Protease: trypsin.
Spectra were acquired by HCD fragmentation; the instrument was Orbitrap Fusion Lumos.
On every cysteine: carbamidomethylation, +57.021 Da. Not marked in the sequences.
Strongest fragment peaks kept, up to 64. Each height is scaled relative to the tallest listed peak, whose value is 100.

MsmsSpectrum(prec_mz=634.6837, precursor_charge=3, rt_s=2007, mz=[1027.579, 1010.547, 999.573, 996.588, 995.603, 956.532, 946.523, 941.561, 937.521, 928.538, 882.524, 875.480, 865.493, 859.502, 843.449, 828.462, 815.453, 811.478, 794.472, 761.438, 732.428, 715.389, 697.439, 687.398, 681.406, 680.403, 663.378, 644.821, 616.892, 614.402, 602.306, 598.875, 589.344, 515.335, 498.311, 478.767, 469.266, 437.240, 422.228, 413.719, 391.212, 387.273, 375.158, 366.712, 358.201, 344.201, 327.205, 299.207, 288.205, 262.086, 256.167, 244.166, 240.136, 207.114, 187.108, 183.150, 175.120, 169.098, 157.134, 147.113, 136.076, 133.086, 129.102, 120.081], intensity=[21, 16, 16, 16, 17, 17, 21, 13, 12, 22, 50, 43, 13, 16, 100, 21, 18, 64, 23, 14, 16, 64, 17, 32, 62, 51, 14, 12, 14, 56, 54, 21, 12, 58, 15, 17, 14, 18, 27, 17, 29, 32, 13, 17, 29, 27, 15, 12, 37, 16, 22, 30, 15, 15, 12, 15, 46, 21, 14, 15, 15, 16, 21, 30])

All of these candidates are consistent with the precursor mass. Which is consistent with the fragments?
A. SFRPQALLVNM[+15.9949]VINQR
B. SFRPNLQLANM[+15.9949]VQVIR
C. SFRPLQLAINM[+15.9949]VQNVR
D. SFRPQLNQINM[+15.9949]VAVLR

B, which is SFRPNLQLANM[+15.9949]VQVIR.

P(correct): 99%
Peaks accounted for:
175.120 y1
288.205 y2
387.273 y3
515.335 y4
614.402 y5
761.438 y6
875.480 y7
946.523 y8
391.212 b3
602.306 b5
715.389 b6
358.201 b6^2
843.449 b7
422.228 b7^2
956.532 b8
478.767 b8^2
1027.579 b9
644.821 b11^2
498.311 y4-17
697.439 y6-64
811.478 y7-64
882.524 y8-64
995.603 y9-64
413.719 b7-17^2
1010.547 b9-17
207.114 a2
687.398 a6
815.453 a7
928.538 a8
999.573 a9
262.086 internal NM[+15.9949]
327.205 internal VQV
120.081 immonium F